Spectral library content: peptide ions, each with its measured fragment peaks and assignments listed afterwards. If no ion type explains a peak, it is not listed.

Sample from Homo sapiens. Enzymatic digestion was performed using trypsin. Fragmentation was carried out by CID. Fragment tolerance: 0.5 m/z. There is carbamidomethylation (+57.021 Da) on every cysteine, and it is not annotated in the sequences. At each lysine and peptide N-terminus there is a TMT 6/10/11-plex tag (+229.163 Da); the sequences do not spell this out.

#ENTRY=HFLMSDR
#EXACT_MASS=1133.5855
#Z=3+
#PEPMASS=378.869
"m/z (Th)","abundance","Ion"
"120.15","12","imm F"
"175.16","16","y1"
"245.78","13","y4-H2O++"
"254.72","2","y4++"
"257.76","22","b2++"
"290.14","2","y2"
"311.19","7","y5++"
"314.34","45","b3++"
"359.13","2","y3-H2O"
"367.28","45","b1"
"368.38","4","b1 isotope"
"372.98","27","precursor-H2O+++"
"480.85","11","b6++"
"490.23","20","y4-H2O"
"508.19","100","y4"
"509.24","10","y4 isotope"
"514.32","44","b2"
"515.31","8","b2 isotope"
"621.25","13","y5"
"622.36","2","y5 isotope"
"627.34","12","b3"
"628.29","1","b3 isotope"
Assignment confidence: 0.95

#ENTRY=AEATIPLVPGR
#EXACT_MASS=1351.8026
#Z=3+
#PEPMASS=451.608
"m/z (Th)","abundance","Ion"
"319.95","100","y6++"
"329.17","5","y3"
"349.27","17","b5-H2O++"
"358.41","6","b5++"
"376.27","6","y7++"
"406.97","4","b6++"
"428.27","4","y4"
"512.99","5","b8++"
"541.38","2","y5"
"584.27","5","b4-H2O"
"585.28","1","b4-H2O isotope"
"602.28","6","b4"
"603.33","2","b4 isotope"
"638.32","18","y6"
"639.31","7","y6 isotope"
"715.41","30","b5"
"716.40","9","b5 isotope"
Assignment confidence: 0.99

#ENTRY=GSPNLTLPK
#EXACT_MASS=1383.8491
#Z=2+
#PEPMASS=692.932
"m/z (Th)","abundance","Ion"
"287.14","5","b1"
"346.26","9","a2"
"374.32","19","b2"
"375.18","3","b2 isotope"
"376.30","15","y1"
"377.23","4","y1 isotope"
"473.28","100","y2"
"474.20","14","y2 isotope"
"585.35","12","b4"
"586.35","12","y3"
"684.23","45","precursor-H2O++"
"698.54","4","b5"
"771.46","3","a6"
"781.35","5","b6-H2O"
"799.43","22","b6"
"894.51","9","b7-H2O"
"912.53","46","b7"
"913.62","8","b7 isotope"
"1011.63","19","y7"
"1012.61","5","y7 isotope"
"1098.68","3","y8"
Assignment confidence: 0.99

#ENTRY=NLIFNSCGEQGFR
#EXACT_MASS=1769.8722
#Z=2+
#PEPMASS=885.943
"m/z (Th)","abundance","Ion"
"316.24","11","a1"
"344.23","49","b1"
"379.05","7","y3"
"429.31","29","a2"
"457.27","64","b2"
"458.27","7","b2 isotope"
"507.17","39","y4"
"508.21","5","y4 isotope"
"542.26","11","a3"
"570.27","75","b3"
"571.22","14","b3 isotope"
"689.35","4","a4"
"693.25","23","y6"
"717.32","38","b4"
"718.34","6","b4 isotope"
"803.49","6","a5"
"831.60","44","b5"
"853.33","17","y7"
"918.44","13","b6"
"940.39","24","y8"
"941.41","7","y8 isotope"
"1037.47","9","y9-NH3"
"1054.41","45","y9"
"1055.55","8","y9 isotope"
"1078.57","14","b7"
"1135.66","6","b8"
"1201.55","100","y10"
"1202.63","42","y10 isotope"
"1264.63","37","b9"
"1265.58","21","b9 isotope"
"1314.63","45","y11"
"1315.60","28","y11 isotope"
"1375.72","4","b10-NH3"
"1392.83","13","b10"
"1393.79","4","b10 isotope"
"1427.81","27","y12"
"1428.80","9","y12 isotope"
"1449.87","4","b11"
"1451.02","4","b11 isotope"
"1596.95","12","b12"
"1597.90","6","b12 isotope"
Assignment confidence: 0.99